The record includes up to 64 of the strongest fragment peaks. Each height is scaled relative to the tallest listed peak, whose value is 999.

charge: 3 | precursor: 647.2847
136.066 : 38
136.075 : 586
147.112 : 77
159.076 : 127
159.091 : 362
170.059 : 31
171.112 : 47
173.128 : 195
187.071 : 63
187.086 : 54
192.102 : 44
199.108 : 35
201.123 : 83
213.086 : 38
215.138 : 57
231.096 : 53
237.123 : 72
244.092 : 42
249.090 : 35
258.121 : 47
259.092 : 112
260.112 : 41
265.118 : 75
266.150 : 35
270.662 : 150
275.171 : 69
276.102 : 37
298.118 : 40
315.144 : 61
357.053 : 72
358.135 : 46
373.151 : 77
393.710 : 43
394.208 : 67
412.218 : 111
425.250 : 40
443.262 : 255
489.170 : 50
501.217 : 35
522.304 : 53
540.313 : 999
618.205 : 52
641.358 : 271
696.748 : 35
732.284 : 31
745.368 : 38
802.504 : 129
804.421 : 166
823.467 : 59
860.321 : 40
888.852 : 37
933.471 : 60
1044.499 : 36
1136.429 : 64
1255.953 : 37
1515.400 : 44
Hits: {"DAWQM[Oxidation]TEEEYTPPAGAK": "99%"}
Mods: oxidation on M5 | Chemical formula: C84H122N20O31S | Protein match: Proteasome adapter and scaffold protein ECM29 (ECPAS, Q5VYK3) | Neutral mass: 1938.832 Da
Fragment matches:
136.066 : 38 ?
136.075 : 586 Y immonium
147.112 : 77 y1
159.076 : 127 a2
159.091 : 362 W immonium
170.059 : 31 ?
171.112 : 47 int. TP-CO
173.128 : 195 ?
187.071 : 63 b2
187.086 : 54 ?
192.102 : 44 ?
199.108 : 35 int. TP
201.123 : 83 y2-NH3
213.086 : 38 int. TE-H2O
215.138 : 57 ?
231.096 : 53 int. TE
237.123 : 72 int. YT-CO
244.092 : 42 ?
249.090 : 35 int. M[Oxidation]T
258.121 : 47 int. AW
259.092 : 112 int. EE
260.112 : 41 ?
265.118 : 75 int. YT
266.150 : 35 int. PPA
270.662 : 150 y6^2
275.171 : 69 y3
276.102 : 37 int. QM[Oxidation]
298.118 : 40 ?
315.144 : 61 int. WQ
357.053 : 72 ?
358.135 : 46 ?
373.151 : 77 b3
393.710 : 43 y8-H2O^2
394.208 : 67 y8-NH3^2
412.218 : 111 ?
425.250 : 40 ?
443.262 : 255 y5
489.170 : 50 ?
501.217 : 35 b4
522.304 : 53 ?
540.313 : 999 y6
618.205 : 52 ?
641.358 : 271 y7
696.748 : 35 ?
732.284 : 31 ?
745.368 : 38 ?
802.504 : 129 ?
804.421 : 166 y8
823.467 : 59 ?
860.321 : 40 b7-H2O
888.852 : 37 ?
933.471 : 60 y9
1044.499 : 36 y10-H2O
1136.429 : 64 b9
1255.953 : 37 ?
1515.400 : 44 ?

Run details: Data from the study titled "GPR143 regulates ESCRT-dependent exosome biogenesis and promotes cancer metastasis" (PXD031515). The material is from Homo sapiens. The study asks how the atypical GPCR GPR143 controls ESCRT-dependent exosome biogenesis and exosome cargo in cancer cells. Proteins from either purified exosomes or GPR143-FLAG immunoprecipitates were separated by SDS gel, sliced and analysed by LC-MS/MS. The runs appear to compare GPR143-overexpressing samples (O) with vector controls (V), two samples each cut into nine gel slices. Exosome lysates or anti-FLAG immunoprecipitates separated by SDS-PAGE, Coomassie-stained, gel slices in-gel trypsin digested; nano C18 reverse-phase 120 min gradient on Q Exactive Plus, top-15 HCD data-dependent acquisition.